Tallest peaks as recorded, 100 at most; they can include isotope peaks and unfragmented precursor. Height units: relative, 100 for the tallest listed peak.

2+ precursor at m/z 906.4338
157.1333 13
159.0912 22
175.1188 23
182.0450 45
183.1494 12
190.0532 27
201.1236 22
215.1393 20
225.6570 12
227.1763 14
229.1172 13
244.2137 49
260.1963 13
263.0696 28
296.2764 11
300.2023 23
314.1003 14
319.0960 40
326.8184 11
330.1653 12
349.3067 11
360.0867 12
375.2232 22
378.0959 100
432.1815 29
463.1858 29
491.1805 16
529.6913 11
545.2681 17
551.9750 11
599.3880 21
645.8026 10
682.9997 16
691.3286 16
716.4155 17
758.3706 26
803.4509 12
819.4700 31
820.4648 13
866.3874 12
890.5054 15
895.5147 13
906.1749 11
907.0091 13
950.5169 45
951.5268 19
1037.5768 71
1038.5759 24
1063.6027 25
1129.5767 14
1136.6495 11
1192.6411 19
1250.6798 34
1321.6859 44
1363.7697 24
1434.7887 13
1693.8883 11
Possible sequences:
1) DM[+15.9949]DIEEIFSEIVDIK 99%
Chemical formula: C79H126N16O30S | Intensity explained: 34% | Bond coverage: 10 of 14 | Organism: Entamoeba histolytica | Residues the ladder does not order: D1-M2, E10-V12, I14-K15
Fragment annotation: 378.0959 [b3]; 950.5169 [y8]; 1321.6859 [y11]; 463.1858 [a4]; 263.0696 [b2]; 1063.6027 [y9]; 375.2232 [y3]; 1192.6411 [y10]; 951.5268 [y8 13C]; 716.4155 [y6]; 491.1805 [b4]; 314.1003 [b3-CH4SO]; 260.1963 [y2]; 330.1653 [internal SEI]; 803.4509 [y7]; 360.0867 [b3-H2O]

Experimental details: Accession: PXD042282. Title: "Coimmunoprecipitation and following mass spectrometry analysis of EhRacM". The sample comes from Entamoeba histolytica HM-1:IMSS. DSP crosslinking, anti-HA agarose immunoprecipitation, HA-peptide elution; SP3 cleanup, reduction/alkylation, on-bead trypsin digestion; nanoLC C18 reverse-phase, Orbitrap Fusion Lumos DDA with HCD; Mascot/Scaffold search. Conditions of this sample: strain: HM-1:IMSS; material: trophozoites; genotype: empty vector (pEhEx-HA mock); treatment: DSP crosslinking; medium: BIS medium; extract: anti-HA co-immunoprecipitation eluate. The peptides come from proteins digested with trypsin. The mass spectrometer used for acquisition was Orbitrap Fusion Lumos.